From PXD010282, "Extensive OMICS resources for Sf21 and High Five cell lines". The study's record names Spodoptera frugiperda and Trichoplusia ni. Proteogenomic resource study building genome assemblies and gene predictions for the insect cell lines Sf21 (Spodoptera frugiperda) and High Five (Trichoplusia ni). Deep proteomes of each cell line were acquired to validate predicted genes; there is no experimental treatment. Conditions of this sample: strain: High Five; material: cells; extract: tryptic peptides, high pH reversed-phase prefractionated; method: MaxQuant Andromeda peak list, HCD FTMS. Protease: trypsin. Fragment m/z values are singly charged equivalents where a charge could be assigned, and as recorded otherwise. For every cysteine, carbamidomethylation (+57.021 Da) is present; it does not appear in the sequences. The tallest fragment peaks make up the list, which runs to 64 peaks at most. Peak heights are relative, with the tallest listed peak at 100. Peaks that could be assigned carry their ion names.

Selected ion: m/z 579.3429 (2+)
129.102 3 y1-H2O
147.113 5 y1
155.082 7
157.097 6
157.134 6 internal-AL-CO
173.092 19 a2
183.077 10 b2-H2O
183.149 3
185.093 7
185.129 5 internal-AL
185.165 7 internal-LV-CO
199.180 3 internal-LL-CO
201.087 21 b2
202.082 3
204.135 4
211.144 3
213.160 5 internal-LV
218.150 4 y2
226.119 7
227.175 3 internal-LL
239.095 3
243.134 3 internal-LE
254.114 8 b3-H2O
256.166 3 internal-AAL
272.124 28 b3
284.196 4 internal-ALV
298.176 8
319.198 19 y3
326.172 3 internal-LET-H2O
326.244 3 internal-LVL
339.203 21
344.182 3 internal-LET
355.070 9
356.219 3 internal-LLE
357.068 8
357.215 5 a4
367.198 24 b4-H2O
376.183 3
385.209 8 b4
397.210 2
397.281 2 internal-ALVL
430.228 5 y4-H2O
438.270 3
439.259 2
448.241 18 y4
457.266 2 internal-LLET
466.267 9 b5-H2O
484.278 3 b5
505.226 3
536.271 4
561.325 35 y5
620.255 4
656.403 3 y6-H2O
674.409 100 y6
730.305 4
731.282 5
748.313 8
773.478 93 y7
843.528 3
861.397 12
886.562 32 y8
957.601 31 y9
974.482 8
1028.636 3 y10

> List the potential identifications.
EAALVLLETAK, 99%

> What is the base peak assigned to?
m/z 674.409 = y6; the last 6 residues (LLETAK), charge 1+.

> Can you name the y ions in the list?
y1, y2, y3, y4, y5, y6, y7, y8, y9 and y10.

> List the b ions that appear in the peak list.
b2, b3, b4 and b5.